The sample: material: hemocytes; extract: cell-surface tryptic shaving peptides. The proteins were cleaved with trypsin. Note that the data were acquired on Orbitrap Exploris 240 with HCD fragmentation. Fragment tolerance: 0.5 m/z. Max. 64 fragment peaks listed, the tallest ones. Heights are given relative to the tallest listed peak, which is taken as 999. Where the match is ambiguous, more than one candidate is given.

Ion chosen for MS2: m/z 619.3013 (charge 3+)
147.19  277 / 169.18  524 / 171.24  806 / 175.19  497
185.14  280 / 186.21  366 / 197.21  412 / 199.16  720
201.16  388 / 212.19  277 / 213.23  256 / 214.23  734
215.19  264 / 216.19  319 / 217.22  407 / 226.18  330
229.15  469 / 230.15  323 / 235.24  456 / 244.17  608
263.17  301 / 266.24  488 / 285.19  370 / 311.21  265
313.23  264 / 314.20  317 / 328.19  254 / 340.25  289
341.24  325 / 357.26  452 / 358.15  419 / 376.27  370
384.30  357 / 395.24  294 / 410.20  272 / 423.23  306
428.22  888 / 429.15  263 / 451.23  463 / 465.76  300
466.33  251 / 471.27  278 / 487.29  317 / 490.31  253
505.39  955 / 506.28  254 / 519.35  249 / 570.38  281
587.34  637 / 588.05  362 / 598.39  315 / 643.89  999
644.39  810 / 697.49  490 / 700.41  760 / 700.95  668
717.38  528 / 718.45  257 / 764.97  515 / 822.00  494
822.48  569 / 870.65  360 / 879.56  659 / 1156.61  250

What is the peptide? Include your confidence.
VNNEIINEGRPDESNR, probability 99%

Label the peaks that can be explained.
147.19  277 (unassigned) / 169.18  524 (unassigned) / 171.24  806 (unassigned) / 175.19  497 (y1)
185.14  280 (unassigned) / 186.21  366 (a2) / 197.21  412 (unassigned) / 199.16  720 (unassigned)
201.16  388 (unassigned) / 212.19  277 (unassigned) / 213.23  256 (unassigned) / 214.23  734 (b2)
215.19  264 (unassigned) / 216.19  319 (unassigned) / 217.22  407 (unassigned) / 226.18  330 (unassigned)
229.15  469 (unassigned) / 230.15  323 (unassigned) / 235.24  456 (unassigned) / 244.17  608 (unassigned)
263.17  301 (unassigned) / 266.24  488 (unassigned) / 285.19  370 (unassigned) / 311.21  265 (b3-NH3 or y8^3)
313.23  264 (unassigned) / 314.20  317 (unassigned) / 328.19  254 (b3) / 340.25  289 (unassigned)
341.24  325 (unassigned) / 357.26  452 (unassigned) / 358.15  419 (unassigned) / 376.27  370 (y3)
384.30  357 (unassigned) / 395.24  294 (unassigned) / 410.20  272 (unassigned) / 423.23  306 (unassigned)
428.22  888 (unassigned) / 429.15  263 (unassigned) / 451.23  463 (unassigned) / 465.76  300 (y8^2)
466.33  251 (unassigned) / 471.27  278 (unassigned) / 487.29  317 (unassigned) / 490.31  253 (unassigned)
505.39  955 (y4) / 506.28  254 (y4 13C) / 519.35  249 (unassigned) / 570.38  281 (b5 or b10^2)
587.34  637 (y10^2) / 588.05  362 (unassigned) / 598.39  315 (unassigned) / 643.89  999 (y11^2)
644.39  810 (unassigned) / 697.49  490 (unassigned) / 700.41  760 (y12^2) / 700.95  668 (unassigned)
717.38  528 (y6) / 718.45  257 (y6 13C) / 764.97  515 (y13^2) / 822.00  494 (y14^2)
822.48  569 (unassigned) / 870.65  360 (unassigned) / 879.56  659 (unassigned) / 1156.61  250 (y10-NH3)

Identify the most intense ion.
That peak, m/z 643.89, is y11^2: the last 11 residues (INEGRPDESNR), charge 2+.

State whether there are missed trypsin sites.
The peptide contains none.